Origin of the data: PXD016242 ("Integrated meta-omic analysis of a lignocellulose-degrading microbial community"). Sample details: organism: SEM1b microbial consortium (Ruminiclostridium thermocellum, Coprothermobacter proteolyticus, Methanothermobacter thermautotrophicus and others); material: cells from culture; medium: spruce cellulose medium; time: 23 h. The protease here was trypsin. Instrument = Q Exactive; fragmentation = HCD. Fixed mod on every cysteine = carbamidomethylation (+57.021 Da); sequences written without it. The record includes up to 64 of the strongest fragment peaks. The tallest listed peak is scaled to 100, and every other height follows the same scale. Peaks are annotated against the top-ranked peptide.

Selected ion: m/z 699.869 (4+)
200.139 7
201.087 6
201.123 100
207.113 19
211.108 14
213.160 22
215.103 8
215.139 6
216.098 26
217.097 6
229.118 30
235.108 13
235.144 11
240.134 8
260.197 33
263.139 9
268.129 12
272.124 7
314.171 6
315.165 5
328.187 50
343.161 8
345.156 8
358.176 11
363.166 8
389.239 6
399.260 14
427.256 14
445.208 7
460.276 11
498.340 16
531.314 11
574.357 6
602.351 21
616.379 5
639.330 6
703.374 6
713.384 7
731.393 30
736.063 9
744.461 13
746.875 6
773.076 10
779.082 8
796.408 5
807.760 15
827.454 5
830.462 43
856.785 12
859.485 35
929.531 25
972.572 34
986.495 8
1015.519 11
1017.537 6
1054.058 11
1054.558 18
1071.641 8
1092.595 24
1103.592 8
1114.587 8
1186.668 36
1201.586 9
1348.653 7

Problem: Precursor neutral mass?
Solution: 2795.447 Da = 4 × (m/z − 1.00728).

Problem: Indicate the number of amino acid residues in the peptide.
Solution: 24 amino acid residues.

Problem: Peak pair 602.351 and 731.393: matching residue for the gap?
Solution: They sit 129.042 apart, and that matches glutamate (E) (residue mass 129.043).

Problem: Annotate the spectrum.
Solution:
260.20  y2
389.24  y3
460.28  y4
531.31  y5
602.35  y6
731.39  y7
830.46  y8
929.53  y9
1092.60  y10
1054.06  y18^2+
1103.59  y19^2+
736.06  y19^3+
807.76  y21^3+
856.79  y22^3+
229.12  b2
713.38  y7-H2O
211.11  b2-H2O
358.18  b3-H2O
445.21  b4-H2O
201.12  a2
201.09  int. EA
207.11  int. FS-CO
215.10  int. VD
216.10  int. SQ
217.10  int. FS-H2O
235.11  int. FS
235.14  int. YV-CO
263.14  int. YV
272.12  int. EAA
314.17  int. AEI
315.17  int. SQV
343.16  int. QVD
345.16  int. FSQ-H2O
363.17  int. FSQ
1054.56  y18^2+ iso1

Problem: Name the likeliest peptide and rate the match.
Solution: EVFSQVDEFREPLKYVVEAAAEIK
Estimated probability: 99%
Lower-ranked matches: none in contention
Likely also present: IVDVIDGINSLIK (2+, m/z 699.92): b2 213.16, b3 328.19, b4 427.26, y5 574.36, y7 744.46, y8 859.49, y9 972.57, y10 1071.64, y11 1186.67